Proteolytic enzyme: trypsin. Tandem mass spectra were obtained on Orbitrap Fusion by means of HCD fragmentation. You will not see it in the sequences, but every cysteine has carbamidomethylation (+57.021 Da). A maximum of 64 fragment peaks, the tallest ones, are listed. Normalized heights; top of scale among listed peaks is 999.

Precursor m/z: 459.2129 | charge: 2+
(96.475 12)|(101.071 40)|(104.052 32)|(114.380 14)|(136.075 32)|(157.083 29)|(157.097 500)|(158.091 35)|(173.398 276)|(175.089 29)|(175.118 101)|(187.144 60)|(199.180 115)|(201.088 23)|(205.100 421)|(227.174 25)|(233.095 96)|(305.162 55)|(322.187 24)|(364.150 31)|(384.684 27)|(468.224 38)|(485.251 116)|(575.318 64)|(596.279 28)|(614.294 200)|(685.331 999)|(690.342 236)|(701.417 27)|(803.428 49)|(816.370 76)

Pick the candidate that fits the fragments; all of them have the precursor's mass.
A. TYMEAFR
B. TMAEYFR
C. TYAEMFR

Candidate B: TMAEYFR. Count the b and y ions that match: 3 for A, 7 for B and 3 for C.

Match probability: 99%
Peak identities: 104.052 is Imm-M, 136.075 is Imm-Y, 158.091 is y1-NH3, 175.118 is y1, 201.088 is int(AE), 205.100 is a2, 233.095 is b2, 305.162 is y2-NH3, 322.187 is y2, 364.150 is int(AEY), 468.224 is y3-NH3, 485.251 is y3, 596.279 is y4-H2O, 614.294 is y4, 685.331 is y5, 816.370 is y6